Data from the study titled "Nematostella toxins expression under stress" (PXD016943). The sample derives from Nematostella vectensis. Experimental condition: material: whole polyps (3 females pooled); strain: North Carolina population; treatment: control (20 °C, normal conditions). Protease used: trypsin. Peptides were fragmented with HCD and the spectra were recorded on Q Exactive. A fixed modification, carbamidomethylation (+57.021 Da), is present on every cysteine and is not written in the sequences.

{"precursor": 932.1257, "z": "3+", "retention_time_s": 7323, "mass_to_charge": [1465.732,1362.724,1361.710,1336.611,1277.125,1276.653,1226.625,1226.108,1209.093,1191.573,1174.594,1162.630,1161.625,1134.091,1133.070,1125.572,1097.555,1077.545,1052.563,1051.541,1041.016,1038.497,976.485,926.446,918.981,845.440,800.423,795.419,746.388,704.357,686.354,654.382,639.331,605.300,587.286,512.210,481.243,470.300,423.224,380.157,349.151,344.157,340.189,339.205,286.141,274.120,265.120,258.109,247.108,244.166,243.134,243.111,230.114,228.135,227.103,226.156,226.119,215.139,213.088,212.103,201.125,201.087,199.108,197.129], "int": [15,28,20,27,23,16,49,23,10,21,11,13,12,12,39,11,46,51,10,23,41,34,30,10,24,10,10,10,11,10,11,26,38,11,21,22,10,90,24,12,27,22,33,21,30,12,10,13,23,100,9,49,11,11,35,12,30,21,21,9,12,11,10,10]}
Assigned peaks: 244.166: y2 +PK; 1161.625: y10; 1361.710: y12 +AE; 845.440: y16(2+); 918.981: y17(2+) +F; 976.485: y18(2+) +D; 1041.016: y19(2+) +E; 1097.555: y20(2+) +L; 1133.070: y21(2+) +A; 1226.108: y23(2+) +GE; 243.111: b3 +GGQ; 344.157: b4 +T; 226.156: y2-H2O; 512.210: b6-H2O; 926.446: prec-NH3(3+); 228.135: int(GGL); 258.109: int(GEA); 1162.630: y10 13C; 1362.724: y12 13C
Proposed peptides: {"GGQTGEALEDFTGGLAESFDLNKNVPK": "probable, 90%"}
Molecular formula: C121H188N32O44; Theoretical neutral mass: 2793.3457 Da; Precursor mass error: +3.4 ppm; Bond coverage: 11 of 26; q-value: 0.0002; Protein: Uncharacterized protein (NEMVEDRAFT_v1g243450, A7S7W7); Species: Nematostella vectensis; Stretches of unproven order: G1-Q3, G5-E6, T12-L15, A16-E17, S18-V25, P26-K27